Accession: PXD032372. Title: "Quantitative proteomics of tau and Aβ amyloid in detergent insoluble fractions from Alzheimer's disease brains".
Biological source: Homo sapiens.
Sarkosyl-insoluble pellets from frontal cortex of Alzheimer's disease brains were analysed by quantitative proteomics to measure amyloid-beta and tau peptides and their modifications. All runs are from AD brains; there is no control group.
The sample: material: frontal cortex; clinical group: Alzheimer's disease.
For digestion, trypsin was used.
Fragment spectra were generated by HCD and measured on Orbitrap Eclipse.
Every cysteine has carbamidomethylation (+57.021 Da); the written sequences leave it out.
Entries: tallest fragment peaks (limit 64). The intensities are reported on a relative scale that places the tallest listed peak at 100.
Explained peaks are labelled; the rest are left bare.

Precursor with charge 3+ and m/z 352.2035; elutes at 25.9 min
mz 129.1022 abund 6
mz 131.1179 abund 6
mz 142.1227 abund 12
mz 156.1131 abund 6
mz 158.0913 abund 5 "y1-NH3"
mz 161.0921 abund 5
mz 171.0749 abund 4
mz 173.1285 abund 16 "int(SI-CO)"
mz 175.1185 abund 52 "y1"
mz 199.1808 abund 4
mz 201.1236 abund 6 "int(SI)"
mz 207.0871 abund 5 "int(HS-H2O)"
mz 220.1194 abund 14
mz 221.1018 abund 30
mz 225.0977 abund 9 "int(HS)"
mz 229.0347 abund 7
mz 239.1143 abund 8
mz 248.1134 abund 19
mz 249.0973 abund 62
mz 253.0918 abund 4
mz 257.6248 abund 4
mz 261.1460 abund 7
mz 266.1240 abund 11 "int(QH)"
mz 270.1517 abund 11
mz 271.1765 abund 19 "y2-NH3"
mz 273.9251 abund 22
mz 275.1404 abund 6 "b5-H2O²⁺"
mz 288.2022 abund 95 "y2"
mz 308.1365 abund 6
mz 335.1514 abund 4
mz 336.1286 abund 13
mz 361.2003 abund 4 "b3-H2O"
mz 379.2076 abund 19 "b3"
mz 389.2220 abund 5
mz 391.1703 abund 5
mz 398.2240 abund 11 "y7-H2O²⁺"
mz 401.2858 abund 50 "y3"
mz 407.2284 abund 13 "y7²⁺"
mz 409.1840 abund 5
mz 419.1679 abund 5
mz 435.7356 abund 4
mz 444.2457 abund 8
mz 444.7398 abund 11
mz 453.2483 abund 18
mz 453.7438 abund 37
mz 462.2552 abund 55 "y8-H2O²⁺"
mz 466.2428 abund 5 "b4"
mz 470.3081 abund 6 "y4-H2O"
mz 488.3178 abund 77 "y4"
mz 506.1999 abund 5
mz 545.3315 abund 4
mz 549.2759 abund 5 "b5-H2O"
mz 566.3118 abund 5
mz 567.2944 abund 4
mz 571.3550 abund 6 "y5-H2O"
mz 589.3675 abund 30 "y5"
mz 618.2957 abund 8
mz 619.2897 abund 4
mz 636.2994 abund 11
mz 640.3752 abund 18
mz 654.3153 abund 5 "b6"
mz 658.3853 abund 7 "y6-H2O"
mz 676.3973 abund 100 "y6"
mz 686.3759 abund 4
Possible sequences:
1. LQHSTSILR, 0.99
Calculated mass: 1053.5931 Da
Precursor mass error: -4.2 ppm
Share of listed intensity explained: 60%
Bond coverage: 7 of 8
From protein: IQ motif and SEC7 domain-containing protein 1 (IQSEC1, Q6DN90)
Position in protein: 84-92
Stretches of unproven order: L1-Q2